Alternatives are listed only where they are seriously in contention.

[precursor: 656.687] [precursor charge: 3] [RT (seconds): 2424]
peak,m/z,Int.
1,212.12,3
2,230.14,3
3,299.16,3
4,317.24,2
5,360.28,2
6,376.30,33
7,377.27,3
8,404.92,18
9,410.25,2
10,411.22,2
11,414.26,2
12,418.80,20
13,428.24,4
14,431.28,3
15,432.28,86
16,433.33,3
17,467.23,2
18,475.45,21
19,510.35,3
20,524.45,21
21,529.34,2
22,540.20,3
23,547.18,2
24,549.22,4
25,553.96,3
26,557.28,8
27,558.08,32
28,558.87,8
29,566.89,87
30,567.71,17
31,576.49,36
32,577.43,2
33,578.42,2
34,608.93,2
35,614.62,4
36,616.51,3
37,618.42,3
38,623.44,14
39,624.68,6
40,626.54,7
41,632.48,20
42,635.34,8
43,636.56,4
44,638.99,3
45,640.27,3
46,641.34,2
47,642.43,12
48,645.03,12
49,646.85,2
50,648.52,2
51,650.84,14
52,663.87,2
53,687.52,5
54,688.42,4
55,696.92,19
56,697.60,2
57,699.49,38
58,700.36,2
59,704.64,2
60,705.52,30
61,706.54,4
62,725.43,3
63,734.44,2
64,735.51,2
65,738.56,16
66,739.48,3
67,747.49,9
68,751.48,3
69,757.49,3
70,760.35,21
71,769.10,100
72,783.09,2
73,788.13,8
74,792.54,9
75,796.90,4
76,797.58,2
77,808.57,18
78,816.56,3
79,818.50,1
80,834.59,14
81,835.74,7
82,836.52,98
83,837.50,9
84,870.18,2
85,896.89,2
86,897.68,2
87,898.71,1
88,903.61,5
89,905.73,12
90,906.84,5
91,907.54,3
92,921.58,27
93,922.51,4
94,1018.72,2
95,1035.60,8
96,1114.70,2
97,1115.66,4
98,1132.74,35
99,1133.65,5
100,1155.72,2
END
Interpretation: (+229.16)-SDPLGHPNSEETVK(+229.16), probability 0.99
PTMs: a TMT 6/10/11-plex tag on the N-terminus and a TMT 6/10/11-plex tag on K14
Chemical formula: C79[13C]8H140N20[15N]2O29
Matched intensity: 78%
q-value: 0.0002
Taxon: Homo sapiens
Observed mass: 1967.039 Da
Fragment matches: 317.24 b1, 376.30 y1, 377.27 y1 isotope, 414.26 b2-H2O, 418.80 b6++, 432.28 b2, 433.33 b2 isotope, 475.45 y2, 524.45 b8++, 529.34 b3, 558.08 y8-H2O++, 566.89 y8++, 576.49 y3, 577.43 y3 isotope, 623.44 b10-H2O++, 632.48 b10++, 635.34 y9++, 642.43 b4, 650.84 prec-H2O+++, 687.52 y4-H2O, 696.92 b11++, 699.49 b5, 700.36 b5 isotope, 705.52 y4, 706.54 y4 isotope, 738.56 b12-H2O++, 747.49 b12++, 769.10 y12++, 808.57 a6, 816.56 y5-H2O, 834.59 y5, 835.74 y5 isotope, 836.52 b6, 837.50 b6 isotope, 903.61 y6-H2O, 921.58 y6, 922.51 y6 isotope, 1035.60 y7, 1132.74 y8, 1133.65 y8 isotope

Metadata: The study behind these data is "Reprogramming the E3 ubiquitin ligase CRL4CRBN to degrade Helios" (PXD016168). The sample under study is from Homo sapiens. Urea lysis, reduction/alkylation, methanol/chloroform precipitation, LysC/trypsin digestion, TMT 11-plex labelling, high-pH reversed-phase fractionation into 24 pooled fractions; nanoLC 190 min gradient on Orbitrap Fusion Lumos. Conditions of this sample: run type: fraction series; strain: Jurkat; material: cells; health: T-cell acute lymphoblastic leukemia cell line; time: 4 hours; tmt channels: vehicle (DMSO) x3, ALV1 1 µM, ALV2 1 µM; fraction: 20. The enzyme used for digestion was trypsin. Fragmentation: CID; instrument: Orbitrap Fusion Lumos. The fragment scans are low resolution (about ±0.5 m/z).